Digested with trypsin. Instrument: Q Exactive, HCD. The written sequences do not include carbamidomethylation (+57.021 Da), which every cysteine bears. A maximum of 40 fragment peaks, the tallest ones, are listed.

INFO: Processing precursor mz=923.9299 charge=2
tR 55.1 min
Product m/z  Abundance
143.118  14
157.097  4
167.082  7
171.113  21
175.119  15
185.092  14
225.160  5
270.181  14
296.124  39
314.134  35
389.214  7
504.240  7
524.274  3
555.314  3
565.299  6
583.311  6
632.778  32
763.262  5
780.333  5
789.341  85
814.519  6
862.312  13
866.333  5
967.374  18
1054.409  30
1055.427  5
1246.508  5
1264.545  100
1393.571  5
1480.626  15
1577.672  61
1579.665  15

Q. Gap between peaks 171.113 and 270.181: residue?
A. Peak-to-peak difference 99.068; matches valine (V), residue mass 99.068.

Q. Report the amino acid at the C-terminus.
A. R, that is, arginine.

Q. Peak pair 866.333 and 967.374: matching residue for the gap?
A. The peaks are 101.041 apart, matching threonine (T) with residue mass 101.048.

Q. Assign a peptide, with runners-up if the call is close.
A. GLVPSEPLSTCSDDVDR (99%)

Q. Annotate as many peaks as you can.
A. a2 = 143.118, int PS-28 = 157.097, int PS-18 = 167.082, b2 = 171.113, y1 = 175.119, int PS = 185.092, b3 = 270.181, int PSE-18 = 296.124, int PSE = 314.134, y3 = 389.214, y4 = 504.240, int PSEPL = 524.274, a6 = 555.314, b6-18 = 565.299, b6 = 583.311, y11^2+ = 632.778, y14-18^2+ = 780.333, y14^2+ = 789.341, y7 = 866.333, y8 = 967.374, y9 = 1054.409, y11 = 1264.545, y13 = 1480.626, y14 = 1577.672

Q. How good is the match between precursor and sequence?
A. m/z (calc) = 923.9280; error = +2.1 ppm.

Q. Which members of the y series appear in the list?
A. y1, y3, y4, y7, y8, y9, y11, y13 and y14.